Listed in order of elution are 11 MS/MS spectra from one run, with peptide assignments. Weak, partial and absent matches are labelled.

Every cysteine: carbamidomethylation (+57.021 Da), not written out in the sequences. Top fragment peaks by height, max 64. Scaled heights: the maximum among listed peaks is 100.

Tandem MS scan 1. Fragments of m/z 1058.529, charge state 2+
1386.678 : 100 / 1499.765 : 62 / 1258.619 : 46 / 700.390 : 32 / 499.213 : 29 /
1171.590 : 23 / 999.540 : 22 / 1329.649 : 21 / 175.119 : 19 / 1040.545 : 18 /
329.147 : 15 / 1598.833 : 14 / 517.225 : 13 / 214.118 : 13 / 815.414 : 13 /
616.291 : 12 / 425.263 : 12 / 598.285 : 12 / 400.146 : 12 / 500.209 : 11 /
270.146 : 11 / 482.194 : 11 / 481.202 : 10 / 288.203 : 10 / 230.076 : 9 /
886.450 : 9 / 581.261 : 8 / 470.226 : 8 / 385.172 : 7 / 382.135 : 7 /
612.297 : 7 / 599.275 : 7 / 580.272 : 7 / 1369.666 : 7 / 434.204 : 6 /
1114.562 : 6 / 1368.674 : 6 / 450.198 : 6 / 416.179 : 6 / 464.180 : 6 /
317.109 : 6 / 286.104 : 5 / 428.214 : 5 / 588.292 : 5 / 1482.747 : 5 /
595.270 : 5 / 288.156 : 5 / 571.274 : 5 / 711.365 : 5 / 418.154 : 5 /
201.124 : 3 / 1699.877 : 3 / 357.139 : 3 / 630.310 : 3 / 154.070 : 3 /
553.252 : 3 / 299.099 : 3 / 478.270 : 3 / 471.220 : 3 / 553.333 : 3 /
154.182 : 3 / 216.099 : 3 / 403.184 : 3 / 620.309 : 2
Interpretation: VNDSTVLGASGDLADFQHLR with an M+1 precursor - 99%
Peaks accounted for:
m/z 1386.678: y13+
m/z 1499.765: y14+
m/z 1258.619: y11+
m/z 700.390: y5+
m/z 499.213: b5-H2O+
m/z 1171.590: y10+
m/z 999.540: y8+
m/z 1329.649: y12+
m/z 175.119: y1+
m/z 329.147: b3+
m/z 1598.833: y15+
m/z 517.225: b5+
m/z 214.118: b2+
m/z 815.414: y6+
m/z 616.291: b6+
m/z 425.263: y3+
m/z 598.285: b6-H2O+
m/z 270.146: internal STV-H2O
m/z 288.203: y2+
m/z 230.076: internal ND
m/z 886.450: y7+
m/z 599.275: b6-NH3+
m/z 1369.666: y13-NH3+
m/z 1114.562: y9+
m/z 1368.674: y13-H2O+
m/z 416.179: b4+
m/z 317.109: internal NDS
m/z 1482.747: y14-NH3+
m/z 288.156: internal STV
m/z 711.365: b7-H2O+
m/z 418.154: internal NDST
m/z 201.124: internal TV
m/z 1699.877: y16+
m/z 299.099: internal NDS-H2O
m/z 216.099: internal GAS
m/z 403.184: internal DSTV

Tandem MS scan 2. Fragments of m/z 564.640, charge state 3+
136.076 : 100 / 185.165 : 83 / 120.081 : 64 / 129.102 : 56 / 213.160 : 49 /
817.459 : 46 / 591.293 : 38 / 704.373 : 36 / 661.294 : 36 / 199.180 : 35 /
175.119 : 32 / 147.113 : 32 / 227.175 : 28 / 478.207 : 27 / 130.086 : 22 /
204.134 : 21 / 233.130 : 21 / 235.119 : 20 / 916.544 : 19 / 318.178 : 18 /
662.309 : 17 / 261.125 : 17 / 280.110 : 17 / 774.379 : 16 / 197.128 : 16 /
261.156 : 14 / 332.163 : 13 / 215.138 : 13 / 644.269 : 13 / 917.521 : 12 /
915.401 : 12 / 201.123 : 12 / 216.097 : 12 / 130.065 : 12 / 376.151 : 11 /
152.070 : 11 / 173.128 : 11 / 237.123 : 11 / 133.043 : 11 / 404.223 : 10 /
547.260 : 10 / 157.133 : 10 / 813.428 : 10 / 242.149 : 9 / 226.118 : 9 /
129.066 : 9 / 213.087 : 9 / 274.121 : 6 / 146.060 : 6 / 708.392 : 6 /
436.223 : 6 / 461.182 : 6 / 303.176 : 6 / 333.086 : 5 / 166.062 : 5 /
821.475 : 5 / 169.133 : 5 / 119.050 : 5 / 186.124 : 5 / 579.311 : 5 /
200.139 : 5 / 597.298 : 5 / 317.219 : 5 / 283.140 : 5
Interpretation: M(+15.99)LASQNIVIILCGNK with an M+2 precursor - 99%
Peaks accounted for:
m/z 129.102: y1-H2O+
m/z 817.459: y7+
m/z 591.293: y5+
m/z 704.373: y6+
m/z 661.294: b6+
m/z 147.113: y1+
m/z 478.207: y4+
m/z 130.086: y1-NH3+
m/z 233.130: a2+
m/z 318.178: y3+
m/z 261.125: b2+
m/z 774.379: b7+
m/z 197.128: b2-CH4SO+
m/z 261.156: y2+
m/z 332.163: b3+
m/z 644.269: b6-NH3+
m/z 133.043: imm(C(cam))
m/z 547.260: b5+
m/z 461.182: y4-NH3+
m/z 597.298: b6-CH4SO+

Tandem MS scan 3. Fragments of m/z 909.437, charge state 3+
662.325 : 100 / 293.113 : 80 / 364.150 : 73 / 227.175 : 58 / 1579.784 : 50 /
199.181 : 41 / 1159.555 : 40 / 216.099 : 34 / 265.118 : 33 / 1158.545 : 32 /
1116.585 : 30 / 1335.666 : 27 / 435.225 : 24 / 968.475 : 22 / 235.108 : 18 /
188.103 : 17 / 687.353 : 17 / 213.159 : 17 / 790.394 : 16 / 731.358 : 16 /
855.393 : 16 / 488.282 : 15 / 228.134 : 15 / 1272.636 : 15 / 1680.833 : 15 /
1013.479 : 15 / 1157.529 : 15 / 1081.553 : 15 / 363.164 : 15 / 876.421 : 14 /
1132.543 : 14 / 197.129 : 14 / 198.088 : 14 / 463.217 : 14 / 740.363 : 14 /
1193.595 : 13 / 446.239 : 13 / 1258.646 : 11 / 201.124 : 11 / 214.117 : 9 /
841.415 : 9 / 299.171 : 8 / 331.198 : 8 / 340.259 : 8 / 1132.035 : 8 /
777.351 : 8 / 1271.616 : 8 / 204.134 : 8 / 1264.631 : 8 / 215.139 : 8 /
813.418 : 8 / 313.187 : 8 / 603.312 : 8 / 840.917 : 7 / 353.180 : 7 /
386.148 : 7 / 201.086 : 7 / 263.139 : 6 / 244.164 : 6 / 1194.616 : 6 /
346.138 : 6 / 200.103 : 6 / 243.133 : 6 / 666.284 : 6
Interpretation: YEAVYGSQFTPCQLLLDHANSPSK with an M+1 precursor - 90%
Peaks accounted for:
m/z 293.113: b2+
m/z 364.150: b3+
m/z 1579.784: y14+
m/z 265.118: a2+
m/z 435.225: a4+
m/z 968.475: y9+
m/z 790.394: y14++
m/z 855.393: y8+
m/z 1680.833: y15+
m/z 1013.479: y18-NH3++
m/z 1081.553: y10+
m/z 363.164: internal SQF
m/z 1132.543: y20++ iso1
m/z 463.217: b4+
m/z 740.363: y7+
m/z 841.415: y15++ iso1
m/z 331.198: y3+
m/z 340.259: internal LLL
m/z 1132.035: y20++
m/z 313.187: y3-H2O+
m/z 603.312: y6+
m/z 840.917: y15++
m/z 386.148: internal PCQ
m/z 346.138: b3-H2O+

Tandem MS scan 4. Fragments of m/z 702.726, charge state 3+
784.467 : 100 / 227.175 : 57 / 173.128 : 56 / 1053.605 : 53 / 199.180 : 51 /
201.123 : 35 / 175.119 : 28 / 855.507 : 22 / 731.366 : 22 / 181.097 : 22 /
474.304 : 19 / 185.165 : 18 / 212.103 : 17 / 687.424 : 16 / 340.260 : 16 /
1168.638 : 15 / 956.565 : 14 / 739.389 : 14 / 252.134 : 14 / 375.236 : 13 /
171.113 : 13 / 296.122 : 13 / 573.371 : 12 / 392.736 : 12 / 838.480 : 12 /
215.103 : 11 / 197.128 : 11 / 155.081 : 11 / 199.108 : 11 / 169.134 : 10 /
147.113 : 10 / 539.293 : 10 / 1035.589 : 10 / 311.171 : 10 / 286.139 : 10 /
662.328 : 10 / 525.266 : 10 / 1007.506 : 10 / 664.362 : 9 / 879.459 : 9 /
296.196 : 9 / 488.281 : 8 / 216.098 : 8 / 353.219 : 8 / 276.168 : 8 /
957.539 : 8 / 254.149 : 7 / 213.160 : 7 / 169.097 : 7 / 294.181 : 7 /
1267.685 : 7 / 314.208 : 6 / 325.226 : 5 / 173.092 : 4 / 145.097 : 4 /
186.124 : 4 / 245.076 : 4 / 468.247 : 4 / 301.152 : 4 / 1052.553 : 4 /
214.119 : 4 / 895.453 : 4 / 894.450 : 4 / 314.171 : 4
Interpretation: SLLGDGPVVVDPTAPNVVVTR with an M+1 precursor - 99%
Peaks accounted for:
m/z 784.467: y7+
m/z 227.175: internal LL
m/z 173.128: a2+
m/z 1053.605: y10+
m/z 199.180: internal LL-CO
m/z 201.123: b2+
m/z 175.119: y1+
m/z 855.507: y8+
m/z 181.097: internal PT-H2O
m/z 474.304: y4+
m/z 212.103: internal PN
m/z 687.424: y6+
m/z 1168.638: y11+
m/z 956.565: y9+
m/z 739.389: b8+
m/z 375.236: y3+
m/z 171.113: internal LG
m/z 573.371: y5+
m/z 392.736: y7++
m/z 838.480: b9+
m/z 215.103: internal VD
m/z 197.128: internal PV
m/z 155.081: internal GP
m/z 199.108: internal PT
m/z 169.134: internal PV-CO
m/z 1035.589: y10-H2O+
m/z 311.171: internal PNV
m/z 286.139: internal LGD
m/z 525.266: b6-H2O+
m/z 296.196: b3-H2O+
m/z 353.219: b4-H2O+
m/z 276.168: y2+
m/z 254.149: internal GPV
m/z 169.097: internal AP
m/z 1267.685: y12+
m/z 314.208: b3+
m/z 173.092: internal TA
m/z 145.097: internal TA-CO
m/z 186.124: internal NV-CO
m/z 468.247: b5-H2O+
m/z 1052.553: b11+
m/z 214.119: internal NV
m/z 314.171: internal VVD

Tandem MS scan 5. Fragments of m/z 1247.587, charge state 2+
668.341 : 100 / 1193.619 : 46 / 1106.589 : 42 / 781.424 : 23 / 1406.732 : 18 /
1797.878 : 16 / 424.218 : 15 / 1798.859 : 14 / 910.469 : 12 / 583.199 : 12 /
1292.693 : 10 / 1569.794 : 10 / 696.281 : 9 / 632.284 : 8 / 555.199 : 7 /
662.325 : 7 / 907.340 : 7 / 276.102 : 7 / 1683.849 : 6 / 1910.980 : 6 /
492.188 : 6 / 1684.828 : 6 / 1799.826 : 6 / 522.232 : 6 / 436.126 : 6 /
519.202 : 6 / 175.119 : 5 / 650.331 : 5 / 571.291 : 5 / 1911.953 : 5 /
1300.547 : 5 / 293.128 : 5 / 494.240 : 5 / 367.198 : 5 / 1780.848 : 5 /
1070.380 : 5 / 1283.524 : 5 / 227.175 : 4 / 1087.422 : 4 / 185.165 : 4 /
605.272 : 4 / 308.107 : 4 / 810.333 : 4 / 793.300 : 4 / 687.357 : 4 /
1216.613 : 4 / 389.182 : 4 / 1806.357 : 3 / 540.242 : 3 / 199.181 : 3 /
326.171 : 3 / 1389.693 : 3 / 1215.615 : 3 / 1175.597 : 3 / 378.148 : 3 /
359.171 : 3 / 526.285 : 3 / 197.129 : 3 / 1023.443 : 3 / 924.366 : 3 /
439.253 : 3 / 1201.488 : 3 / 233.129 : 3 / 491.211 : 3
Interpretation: AGM(+15.99)CFINNYNVSPVELPFGGYK with an M+1 precursor - 99%
Peaks accounted for:
m/z 668.341: y6+
m/z 1193.619: y11+
m/z 1106.589: y10+
m/z 781.424: y7+
m/z 1406.732: y13+
m/z 1797.878: y16+
m/z 424.218: y4+
m/z 910.469: y8+
m/z 583.199: b5+
m/z 1292.693: y12+
m/z 1569.794: y14+
m/z 696.281: b6+
m/z 632.284: b6-CH4SO+
m/z 907.340: b8-NH3+
m/z 276.102: b3+
m/z 1683.849: y15+
m/z 1910.980: y17+
m/z 522.232: internal PFGGY
m/z 436.126: b4+
m/z 519.202: b5-CH4SO+
m/z 571.291: y5+
m/z 1300.547: b11+
m/z 367.198: y3+
m/z 1780.848: y16-NH3+
m/z 1283.524: b11-NH3+
m/z 1087.422: b9+
m/z 308.107: internal CF
m/z 810.333: b7+
m/z 793.300: b7-NH3+
m/z 326.171: internal PVE
m/z 1389.693: y13-NH3+
m/z 1175.597: y11-H2O+
m/z 359.171: internal PFGG
m/z 197.129: internal PV
m/z 924.366: b8+
m/z 439.253: internal PVEL
m/z 1201.488: b10+

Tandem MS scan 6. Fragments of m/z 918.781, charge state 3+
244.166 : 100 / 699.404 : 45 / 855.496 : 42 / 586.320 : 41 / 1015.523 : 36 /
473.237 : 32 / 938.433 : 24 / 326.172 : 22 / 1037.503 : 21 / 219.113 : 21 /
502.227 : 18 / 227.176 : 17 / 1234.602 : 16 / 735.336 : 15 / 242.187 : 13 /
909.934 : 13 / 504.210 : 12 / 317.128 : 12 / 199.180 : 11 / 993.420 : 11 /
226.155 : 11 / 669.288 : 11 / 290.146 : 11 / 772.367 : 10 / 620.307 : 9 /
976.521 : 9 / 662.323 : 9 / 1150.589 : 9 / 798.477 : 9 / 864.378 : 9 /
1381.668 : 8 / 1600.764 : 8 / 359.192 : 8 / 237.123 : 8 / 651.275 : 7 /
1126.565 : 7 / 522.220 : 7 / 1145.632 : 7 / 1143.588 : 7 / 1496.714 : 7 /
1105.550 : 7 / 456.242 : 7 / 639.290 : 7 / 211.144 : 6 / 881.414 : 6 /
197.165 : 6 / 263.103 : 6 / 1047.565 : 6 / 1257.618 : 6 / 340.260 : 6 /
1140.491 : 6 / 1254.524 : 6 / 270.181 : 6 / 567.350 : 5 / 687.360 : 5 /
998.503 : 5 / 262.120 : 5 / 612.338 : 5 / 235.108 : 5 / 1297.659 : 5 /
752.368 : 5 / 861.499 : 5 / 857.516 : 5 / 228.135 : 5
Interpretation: KIPLDFFDEEFNNQCGVILNDPK with an M+2 precursor - 75% / KIPLDFFDEEFN(+0.98)NQCGVILNDPK with an M+1 precursor - 20%
The 1 Da shift has two readings: isotope or deamidation.
Peaks accounted for, assuming the first:
m/z 244.166: y2+
m/z 699.404: y6+
m/z 855.496: y8+
m/z 586.320: y5+
m/z 1015.523: y9+
m/z 473.237: y4+
m/z 326.172: internal PLD
m/z 227.176: internal IL
m/z 1234.602: b10+
m/z 735.336: internal PLDFFD
m/z 242.187: b2+
m/z 317.128: internal CGV
m/z 199.180: internal IL-CO
m/z 226.155: y2-H2O+
m/z 620.307: y11-H2O++
m/z 976.521: b8+
m/z 798.477: y7+
m/z 1381.668: b11+
m/z 359.192: y3+
m/z 237.123: y4++
m/z 1126.565: y10-NH3+
m/z 1143.588: y10+
m/z 1105.550: b9+
m/z 211.144: internal IP
m/z 263.103: internal DF
m/z 1257.618: y11+
m/z 270.181: internal GVI
m/z 567.350: b5+
m/z 998.503: y9-NH3+
m/z 262.120: internal FN
m/z 235.108: internal DF-CO
m/z 861.499: b7+
m/z 228.135: internal LN

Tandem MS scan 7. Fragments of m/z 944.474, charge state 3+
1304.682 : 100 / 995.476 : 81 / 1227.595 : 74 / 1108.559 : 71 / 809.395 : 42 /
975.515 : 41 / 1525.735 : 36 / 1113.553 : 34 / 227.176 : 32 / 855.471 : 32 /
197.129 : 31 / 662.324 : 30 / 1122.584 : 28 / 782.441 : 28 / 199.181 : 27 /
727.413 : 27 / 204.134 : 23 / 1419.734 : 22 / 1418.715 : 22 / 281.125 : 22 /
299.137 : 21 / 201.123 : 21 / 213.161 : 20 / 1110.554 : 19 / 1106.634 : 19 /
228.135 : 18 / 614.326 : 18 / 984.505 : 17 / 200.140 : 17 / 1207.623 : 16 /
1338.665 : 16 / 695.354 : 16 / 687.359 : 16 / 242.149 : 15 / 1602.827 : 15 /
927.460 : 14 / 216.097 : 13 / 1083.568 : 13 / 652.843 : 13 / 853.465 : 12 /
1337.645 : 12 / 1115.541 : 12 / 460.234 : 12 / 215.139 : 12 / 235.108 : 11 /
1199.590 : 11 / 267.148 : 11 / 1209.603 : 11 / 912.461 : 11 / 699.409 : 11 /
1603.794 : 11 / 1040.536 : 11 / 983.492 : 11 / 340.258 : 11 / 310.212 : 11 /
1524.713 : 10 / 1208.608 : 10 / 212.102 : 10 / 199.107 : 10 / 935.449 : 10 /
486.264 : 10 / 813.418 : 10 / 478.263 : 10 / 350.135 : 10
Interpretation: SRLEQIQEENPSNPVLWNFEMLR with an M+2 precursor - 98%
Peaks accounted for:
m/z 1304.682: y10+
m/z 995.476: y7+
m/z 1227.595: b10+
m/z 1108.559: y8+
m/z 809.395: y6+
m/z 1525.735: b13+
m/z 1113.553: b9+
m/z 855.471: b7+
m/z 197.129: internal PV
m/z 727.413: b6+
m/z 1418.715: y11+
m/z 281.125: internal NPS-H2O
m/z 299.137: internal NPS
m/z 213.161: internal VL
m/z 614.326: b5+
m/z 984.505: b8+
m/z 1207.623: y9+
m/z 695.354: y5+
m/z 242.149: internal QI
m/z 1602.827: y13+
m/z 652.843: y10++
m/z 1209.603: b10-H2O+
m/z 310.212: internal PVL
m/z 212.102: internal NP
m/z 486.264: b4+

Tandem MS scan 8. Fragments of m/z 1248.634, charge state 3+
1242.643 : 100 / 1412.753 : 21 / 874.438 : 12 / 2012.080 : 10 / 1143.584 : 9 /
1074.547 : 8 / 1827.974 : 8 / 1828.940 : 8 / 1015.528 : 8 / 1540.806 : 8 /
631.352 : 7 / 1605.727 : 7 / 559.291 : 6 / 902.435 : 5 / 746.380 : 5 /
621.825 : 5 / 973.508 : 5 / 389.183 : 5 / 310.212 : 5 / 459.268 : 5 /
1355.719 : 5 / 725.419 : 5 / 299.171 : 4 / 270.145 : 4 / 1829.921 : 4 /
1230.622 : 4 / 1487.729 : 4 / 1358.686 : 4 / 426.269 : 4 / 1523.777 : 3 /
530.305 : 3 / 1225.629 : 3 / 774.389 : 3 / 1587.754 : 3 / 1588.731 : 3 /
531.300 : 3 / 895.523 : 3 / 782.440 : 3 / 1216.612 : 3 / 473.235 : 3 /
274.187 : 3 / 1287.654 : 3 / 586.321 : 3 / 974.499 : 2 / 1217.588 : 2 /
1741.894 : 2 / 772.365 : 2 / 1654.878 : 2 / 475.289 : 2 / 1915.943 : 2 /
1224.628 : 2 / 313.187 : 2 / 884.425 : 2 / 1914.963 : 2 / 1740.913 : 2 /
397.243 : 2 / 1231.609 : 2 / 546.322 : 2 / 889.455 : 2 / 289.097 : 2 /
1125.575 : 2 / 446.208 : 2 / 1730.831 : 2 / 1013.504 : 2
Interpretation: M(+15.99)LQGLSQQLQSSCQPLVSSLQGLPATVQDTAGQVR with an M+2 precursor - 90%
Peaks accounted for:
m/z 1242.643: y12+
m/z 1412.753: y14+
m/z 874.438: y8+
m/z 1143.584: b10+
m/z 1074.547: y10+
m/z 1827.974: y18+
m/z 1015.528: b9+
m/z 1540.806: y15+
m/z 631.352: y6+
m/z 1605.727: b14+
m/z 559.291: b5+
m/z 902.435: b8+
m/z 746.380: y7+
m/z 621.825: y12++
m/z 973.508: y9+
m/z 389.183: b3+
m/z 310.212: internal PLV
m/z 459.268: y4+
m/z 1355.719: y13+
m/z 299.171: internal LQG
m/z 270.145: internal PAT
m/z 1230.622: b11+
m/z 1523.777: y15-NH3+
m/z 530.305: y5+
m/z 1225.629: y12-NH3+
m/z 774.389: b7+
m/z 1588.731: b14-NH3+
m/z 531.300: a5+
m/z 274.187: y2+
m/z 1224.628: y12-H2O+
m/z 884.425: b8-H2O+
m/z 1914.963: b17+
m/z 1740.913: y17+
m/z 397.243: internal PLVS
m/z 289.097: internal CQ
m/z 1125.575: b10-H2O+
m/z 446.208: b4+

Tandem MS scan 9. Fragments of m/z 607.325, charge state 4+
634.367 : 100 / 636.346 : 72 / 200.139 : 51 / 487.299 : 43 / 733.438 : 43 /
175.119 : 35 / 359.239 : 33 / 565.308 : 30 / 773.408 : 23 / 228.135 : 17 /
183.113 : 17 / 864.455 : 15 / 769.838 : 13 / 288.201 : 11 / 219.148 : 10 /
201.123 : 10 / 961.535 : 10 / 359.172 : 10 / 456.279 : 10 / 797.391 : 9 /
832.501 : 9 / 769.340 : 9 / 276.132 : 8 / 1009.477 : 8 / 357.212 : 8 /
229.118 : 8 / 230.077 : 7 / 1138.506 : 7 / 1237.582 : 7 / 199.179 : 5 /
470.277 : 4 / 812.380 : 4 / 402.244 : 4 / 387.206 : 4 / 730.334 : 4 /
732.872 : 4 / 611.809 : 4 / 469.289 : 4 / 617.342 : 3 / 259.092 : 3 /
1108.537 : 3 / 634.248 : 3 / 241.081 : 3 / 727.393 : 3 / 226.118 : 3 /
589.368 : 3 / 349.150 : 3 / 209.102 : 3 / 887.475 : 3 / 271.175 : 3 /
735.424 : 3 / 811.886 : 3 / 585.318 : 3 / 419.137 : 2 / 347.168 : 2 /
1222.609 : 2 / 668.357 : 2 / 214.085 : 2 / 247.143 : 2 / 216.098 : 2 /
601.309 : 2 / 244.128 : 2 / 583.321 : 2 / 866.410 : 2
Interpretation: LDKVEAAHPFNLEEVVFQALR with an M+1 precursor - 99%
Peaks accounted for:
m/z 634.367: y5+
m/z 200.139: internal NL-CO
m/z 487.299: y4+
m/z 733.438: y6+
m/z 175.119: y1+
m/z 359.239: y3+
m/z 228.135: internal NL
m/z 864.455: b8+
m/z 288.201: y2+
m/z 219.148: internal VF-CO
m/z 201.123: a2+
m/z 961.535: y8+
m/z 359.172: internal PFN
m/z 456.279: b4+
m/z 797.391: b14++
m/z 832.501: y7+
m/z 276.132: internal FQ
m/z 357.212: b3+
m/z 229.118: b2+
m/z 470.277: y4-NH3+
m/z 730.334: internal PFNLEE
m/z 732.872: b13++
m/z 611.809: b11++
m/z 469.289: y4-H2O+
m/z 617.342: y5-NH3+
m/z 259.092: internal EE
m/z 241.081: internal EE-H2O
m/z 727.393: b7+
m/z 209.102: internal AH
m/z 887.475: b16-H2O++
m/z 271.175: y2-NH3+
m/z 585.318: b5+
m/z 347.168: internal FQA
m/z 1222.609: b11+
m/z 668.357: b12++
m/z 247.143: internal VF
m/z 244.128: internal DK

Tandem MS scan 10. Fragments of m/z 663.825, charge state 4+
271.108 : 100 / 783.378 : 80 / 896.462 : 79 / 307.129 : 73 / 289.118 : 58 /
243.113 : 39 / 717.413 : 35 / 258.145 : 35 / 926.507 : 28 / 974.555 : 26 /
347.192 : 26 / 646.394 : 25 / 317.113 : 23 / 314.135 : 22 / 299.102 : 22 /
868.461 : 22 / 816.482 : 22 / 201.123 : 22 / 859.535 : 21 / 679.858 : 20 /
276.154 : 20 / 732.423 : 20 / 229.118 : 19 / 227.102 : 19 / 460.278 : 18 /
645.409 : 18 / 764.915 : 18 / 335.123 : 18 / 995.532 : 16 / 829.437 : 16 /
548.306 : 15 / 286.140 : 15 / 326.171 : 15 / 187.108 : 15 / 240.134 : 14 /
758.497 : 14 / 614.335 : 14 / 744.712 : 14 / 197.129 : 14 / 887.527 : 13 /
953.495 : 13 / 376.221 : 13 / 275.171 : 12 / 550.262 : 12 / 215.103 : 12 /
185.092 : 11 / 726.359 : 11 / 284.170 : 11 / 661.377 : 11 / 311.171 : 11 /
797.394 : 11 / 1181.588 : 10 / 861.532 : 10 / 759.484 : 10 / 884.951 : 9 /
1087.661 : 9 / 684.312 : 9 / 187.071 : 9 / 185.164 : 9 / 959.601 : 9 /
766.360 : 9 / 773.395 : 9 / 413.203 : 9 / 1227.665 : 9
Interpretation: (+42.01)-EYSPEVHSAVDKFM(+15.99)SAVASVLAEK - 35%
Peaks accounted for:
m/z 307.129: a2+
m/z 717.413: y7+
m/z 258.145: y2-H2O+
m/z 974.555: y10+
m/z 347.192: y3+
m/z 317.113: b2-H2O+
m/z 314.135: internal SPE
m/z 816.482: y8+
m/z 276.154: y2+
m/z 460.278: y4+
m/z 335.123: b2+
m/z 286.140: internal AVD
m/z 326.171: internal PEV
m/z 887.527: y9+
m/z 953.495: y18++
m/z 550.262: internal PEVHS
m/z 884.951: y17++
m/z 684.312: b12-NH3++
m/z 766.360: b13++
m/z 773.395: y22+++
m/z 413.203: internal SPEV

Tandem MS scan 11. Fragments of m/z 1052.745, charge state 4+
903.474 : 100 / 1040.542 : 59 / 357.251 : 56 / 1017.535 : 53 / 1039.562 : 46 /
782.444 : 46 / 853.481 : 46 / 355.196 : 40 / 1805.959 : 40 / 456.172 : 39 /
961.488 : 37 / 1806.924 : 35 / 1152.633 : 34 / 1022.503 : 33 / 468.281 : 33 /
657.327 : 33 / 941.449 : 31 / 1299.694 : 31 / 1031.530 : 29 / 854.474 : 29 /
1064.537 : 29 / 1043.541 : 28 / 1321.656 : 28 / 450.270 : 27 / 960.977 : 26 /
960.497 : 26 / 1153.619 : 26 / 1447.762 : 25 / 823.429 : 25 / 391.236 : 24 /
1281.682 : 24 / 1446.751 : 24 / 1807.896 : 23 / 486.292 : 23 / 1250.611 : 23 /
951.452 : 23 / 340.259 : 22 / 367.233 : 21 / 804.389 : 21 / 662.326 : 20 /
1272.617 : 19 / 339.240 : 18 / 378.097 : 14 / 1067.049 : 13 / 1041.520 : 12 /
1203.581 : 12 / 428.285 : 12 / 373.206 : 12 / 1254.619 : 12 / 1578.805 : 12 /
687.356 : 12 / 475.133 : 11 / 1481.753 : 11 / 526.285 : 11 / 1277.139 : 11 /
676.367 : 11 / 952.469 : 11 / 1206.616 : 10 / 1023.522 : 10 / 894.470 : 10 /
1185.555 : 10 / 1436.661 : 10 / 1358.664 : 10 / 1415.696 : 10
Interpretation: LGTITPDGADVYSYDEDDM(+15.99)VLDPNLAEHLAHFGIDMLK with an M+1 precursor - 90%
Peaks accounted for:
m/z 903.474: y16++
m/z 1040.542: b11+
m/z 1017.535: y18++
m/z 1805.959: y16+
m/z 456.172: internal PDGAD
m/z 1022.503: b11-H2O+
m/z 468.281: b5-H2O+
m/z 941.449: b10+
m/z 1031.530: y9+
m/z 960.977: y17++
m/z 960.497: y8+
m/z 823.429: y7+
m/z 391.236: y3+
m/z 1281.682: y11+
m/z 486.292: b5+
m/z 367.233: b4-H2O+
m/z 662.326: internal PNLAEH
m/z 1272.617: b13-H2O+
m/z 378.097: internal DDM(+15.99)
m/z 1067.049: y19++
m/z 1203.581: b12+
m/z 373.206: internal GTIT
m/z 475.133: internal DEDD
m/z 1481.753: y13+
m/z 676.367: y6+
m/z 952.469: y17-NH3++
m/z 894.470: y16-H2O++
m/z 1185.555: b12-H2O+

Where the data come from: Taxon: Taeniopygia guttata. Conditions of this sample: run type: fraction series; extract: RIPA buffer protein extract, SDS-PAGE in-gel tryptic digest. Peptides were produced with trypsin as the protease. Spectra were acquired by HCD fragmentation; the instrument was Q Exactive.